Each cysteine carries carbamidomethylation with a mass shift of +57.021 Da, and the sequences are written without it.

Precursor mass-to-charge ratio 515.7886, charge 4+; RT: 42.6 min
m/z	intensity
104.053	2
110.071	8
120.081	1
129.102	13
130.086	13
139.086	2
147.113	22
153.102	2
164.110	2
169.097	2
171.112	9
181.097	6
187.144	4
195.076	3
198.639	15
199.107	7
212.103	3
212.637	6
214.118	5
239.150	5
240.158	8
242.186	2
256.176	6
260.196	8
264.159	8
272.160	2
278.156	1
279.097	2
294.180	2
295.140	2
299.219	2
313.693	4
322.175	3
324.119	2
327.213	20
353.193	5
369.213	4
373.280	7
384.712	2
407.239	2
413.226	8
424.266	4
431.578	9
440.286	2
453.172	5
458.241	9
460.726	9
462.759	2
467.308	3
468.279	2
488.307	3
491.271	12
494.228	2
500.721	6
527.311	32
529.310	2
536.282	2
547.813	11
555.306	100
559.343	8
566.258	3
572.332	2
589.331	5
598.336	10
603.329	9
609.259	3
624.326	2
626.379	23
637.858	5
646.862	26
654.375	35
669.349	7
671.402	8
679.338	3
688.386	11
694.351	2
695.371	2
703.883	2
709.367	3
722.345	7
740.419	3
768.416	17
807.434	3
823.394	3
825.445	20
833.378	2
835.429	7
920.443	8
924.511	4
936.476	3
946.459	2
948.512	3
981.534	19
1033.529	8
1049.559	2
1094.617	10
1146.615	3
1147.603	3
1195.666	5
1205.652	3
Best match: VRAPMVNPTLGVHEADLLK (very high)
Elemental formula: C91H154N26O26S
Calculated monoisotopic mass: 2059.1248 Da
Matched intensity: 77%
Bonds covered: 17 of 18
From protein: NAD(P) transhydrogenase, mitochondrial (NNT, Q13423)
Neutral mass: 2059.125 Da
Order not shown by the fragments: V1-R2
Annotation: 555.306 = b5 | 654.375 = b6 | 527.311 = a5 | 646.862 = y12++ | 626.379 = a6 | 147.113 = y1 | 825.445 = y7 | 327.213 = b3 | 981.534 = y9 | 768.416 = b7 | 130.086 = y1-NH3 | 129.102 = y1-H2O | 491.271 = y9++ | 547.813 = y10++ | 688.386 = y6 | 598.336 = y11++ | 1094.617 = y10 | 171.112 = internal LG | 431.578 = y12+++ | 413.226 = y7++ | 110.071 = immonium H | 260.196 = y2 | 559.343 = y5 | 373.280 = y3 | 199.107 = internal PT | 835.429 = b16-H2O++ | 212.637 = b4++ | 181.097 = internal PT-H2O | 256.176 = b2 | 239.150 = b2-NH3 | 453.172 = internal HEAD | 1195.666 = y11 | 589.331 = y11-H2O++ | 214.118 = internal VN | 637.858 = y12-H2O++ | 187.144 = y3++ | 369.213 = internal PTLG | 924.511 = y8 | 424.266 = b4 | 740.419 = a7 | 948.512 = b9-H2O | 807.434 = y7-H2O | 488.307 = y4 | 212.103 = internal NP | 299.219 = a3 | 468.279 = internal PTLGV | 272.160 = internal TLG | 164.110 = b3++ | 703.883 = y13++ | 169.097 = internal AP | 242.186 = y2-H2O | 104.053 = immonium M | 462.759 = y8++ | 407.239 = b4-NH3 | 695.371 = y13-NH3++ | 384.712 = b7++ | 120.081 = b2-NH3++ | 278.156 = b5++

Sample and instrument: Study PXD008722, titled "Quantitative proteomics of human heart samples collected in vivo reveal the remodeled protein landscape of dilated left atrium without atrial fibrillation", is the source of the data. Origin (species): Homo sapiens. Conditions of this sample: material: right atrium biopsy; clinical group: mitral valve regurgitation; fraction: 2. Peptides were produced with trypsin as the protease. The fragmentation method was HCD, and the measurements were made on Q Exactive.